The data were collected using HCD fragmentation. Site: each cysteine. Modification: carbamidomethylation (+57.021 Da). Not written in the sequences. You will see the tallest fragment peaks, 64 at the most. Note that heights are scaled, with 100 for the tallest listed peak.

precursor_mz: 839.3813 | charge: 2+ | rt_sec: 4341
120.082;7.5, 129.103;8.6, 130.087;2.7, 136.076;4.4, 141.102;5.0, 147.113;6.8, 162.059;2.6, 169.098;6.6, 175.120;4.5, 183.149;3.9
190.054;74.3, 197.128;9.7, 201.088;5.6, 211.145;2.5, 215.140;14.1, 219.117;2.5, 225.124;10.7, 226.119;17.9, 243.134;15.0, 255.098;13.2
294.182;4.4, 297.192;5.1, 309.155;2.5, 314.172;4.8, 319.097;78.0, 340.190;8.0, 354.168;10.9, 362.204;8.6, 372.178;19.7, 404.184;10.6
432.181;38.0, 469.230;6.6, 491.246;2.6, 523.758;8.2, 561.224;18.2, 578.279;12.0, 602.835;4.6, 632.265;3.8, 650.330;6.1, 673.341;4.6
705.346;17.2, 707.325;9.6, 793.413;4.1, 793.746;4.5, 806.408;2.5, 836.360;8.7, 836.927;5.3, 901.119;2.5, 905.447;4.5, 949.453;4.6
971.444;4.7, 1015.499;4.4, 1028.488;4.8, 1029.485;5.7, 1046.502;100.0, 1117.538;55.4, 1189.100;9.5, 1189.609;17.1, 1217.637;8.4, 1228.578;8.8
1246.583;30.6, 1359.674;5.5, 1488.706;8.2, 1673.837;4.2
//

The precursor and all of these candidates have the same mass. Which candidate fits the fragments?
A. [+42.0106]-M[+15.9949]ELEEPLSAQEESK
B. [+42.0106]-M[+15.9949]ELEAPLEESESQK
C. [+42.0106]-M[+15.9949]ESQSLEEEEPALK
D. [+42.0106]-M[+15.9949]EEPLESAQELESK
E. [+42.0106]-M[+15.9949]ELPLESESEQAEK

Pick B, [+42.0106]-M[+15.9949]ELEAPLEESESQK. b and y ions matched: 9 for A, 19 for B, 5 for C, 5 for D and 7 for E.

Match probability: 99%
Annotated peaks: y1-H2O (129.10) | y1-NH3 (130.09) | AP-CO internal (141.10) | y1 (147.11) | a1 (162.06) | AP internal (169.10) | PL-CO internal (183.15) | b1 (190.05) | EA internal (201.09) | PL internal (211.15) | EL-CO internal (215.14) | EL-H2O internal (225.12) | EL internal (243.13) | b2-CH4SO (255.10) | LEA internal (314.17) | b2 (319.10) | PLE internal (340.19) | ELE-H2O internal (354.17) | y3 (362.20) | ELE internal (372.18) | a3 (404.18) | b3 (432.18) | PLEE internal (469.23) | y4 (491.25) | y9++ (523.76) | b4 (561.22) | y5 (578.28) | b5 (632.27) | y6 (707.33) | y7 (836.36) | y8 (949.45) | b8 (971.44) | y9-H2O (1028.49) | y9-H2O isotope (1029.49) | y9 (1046.50) | y10 (1117.54) | y11-H2O (1228.58) | y11 (1246.58) | y12 (1359.67) | y13 (1488.71)